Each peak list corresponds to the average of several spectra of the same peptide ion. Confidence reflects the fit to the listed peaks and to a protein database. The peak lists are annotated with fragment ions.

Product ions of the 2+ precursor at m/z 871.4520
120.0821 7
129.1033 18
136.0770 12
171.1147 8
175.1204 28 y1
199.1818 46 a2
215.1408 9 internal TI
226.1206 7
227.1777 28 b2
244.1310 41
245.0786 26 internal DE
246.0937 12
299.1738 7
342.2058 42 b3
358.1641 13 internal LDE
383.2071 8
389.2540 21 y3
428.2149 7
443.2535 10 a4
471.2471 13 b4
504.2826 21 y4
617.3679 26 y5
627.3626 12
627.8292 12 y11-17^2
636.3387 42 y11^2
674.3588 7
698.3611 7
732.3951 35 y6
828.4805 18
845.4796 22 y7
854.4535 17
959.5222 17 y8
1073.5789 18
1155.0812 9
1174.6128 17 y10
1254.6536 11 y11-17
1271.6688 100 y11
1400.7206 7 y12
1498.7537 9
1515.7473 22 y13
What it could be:
* LLDEPTNNLDIDTIR	almost certain, 99%
Calculated monoisotopic mass: 1740.8894 Da; Bonds covered: 11 of 14; Residues the ladder does not order: T6-N7, T13-I14

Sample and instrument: The sample under study is from Escherichia coli. Fragmentation by HCD.